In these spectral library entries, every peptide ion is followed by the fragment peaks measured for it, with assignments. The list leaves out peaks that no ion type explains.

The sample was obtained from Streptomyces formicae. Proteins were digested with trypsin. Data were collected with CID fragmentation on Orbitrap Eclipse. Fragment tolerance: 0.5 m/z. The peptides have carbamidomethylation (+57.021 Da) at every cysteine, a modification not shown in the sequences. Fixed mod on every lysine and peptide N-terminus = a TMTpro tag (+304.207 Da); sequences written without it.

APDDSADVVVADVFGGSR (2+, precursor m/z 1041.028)
348.23 9 a1
376.29 25 b1
588.20 16 b3
622.36 34 y6
703.33 29 b4
808.39 10 y8
976.48 30 b7
988.47 63 y10-H2O
1006.47 8 y10
1075.54 11 b8
1105.59 36 y11
1174.44 12 b9
1273.67 12 b10
1291.68 10 y13
1378.65 62 y14
1379.64 11 y14 13C
1459.66 37 b12
1460.65 9 b12 13C
1493.64 28 y15
1705.84 100 y17
1706.81 26 y17 13C
Reliability: almost certain

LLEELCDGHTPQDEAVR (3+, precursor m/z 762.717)
474.28 29 y4
660.38 15 b3
686.31 28 b9++
727.87 20 b10-H2O++
736.86 58 b10++
789.42 22 b4
814.38 100 y7
815.47 24 y7 13C
897.93 18 b13-H2O++
902.50 12 b5
906.86 21 b13++
915.45 39 y8
916.38 9 y8 13C
1056.45 17 b16++
1062.54 10 b6
1177.58 35 b7
1234.64 15 b8
Reliability: almost certain

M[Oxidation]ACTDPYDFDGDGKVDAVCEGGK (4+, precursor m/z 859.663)
427.61 23 y5++
451.25 23 y1
508.41 39 y2
565.31 100 y3
694.37 48 y4
768.96 20 b10++
836.01 23 y10++
846.61 37 y18+++
899.38 66 b5
1007.97 22 y14++
1099.49 28 b14++
1139.57 30 y8
1149.46 44 b15++
1206.39 21 b16++
1242.23 24 b17++
1292.05 93 b18++
Reliability: almost certain